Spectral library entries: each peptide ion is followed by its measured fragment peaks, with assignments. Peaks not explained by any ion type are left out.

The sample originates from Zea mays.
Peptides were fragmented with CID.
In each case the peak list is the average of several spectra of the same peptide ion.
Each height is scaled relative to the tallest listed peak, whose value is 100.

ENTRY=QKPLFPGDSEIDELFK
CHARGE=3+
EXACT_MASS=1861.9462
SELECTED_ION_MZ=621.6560
# Ion m/z	I	ion
354.220	16	b3
433.221	14	b8-18(2+)
541.765	22	b10-17(2+)
586.368	11	a5
596.349	33	b5-18
597.337	42	b5-17
614.359	32	b5
615.655	14	prec-18(3+)
616.782	13	y11-17(2+)
617.292	19	y11-17(2+) 13C
625.291	67	y11(2+)
651.326	63	y5
728.854	12	b13(2+)
764.410	100	y6
768.430	12	b7
794.881	17	y14-18(2+)
803.896	12	y14(2+)
866.451	25	b8-17
867.949	12	y15(2+)
893.457	15	y7
980.479	36	y8
1152.522	21	y10
1249.587	15	y11
P(correct): 99%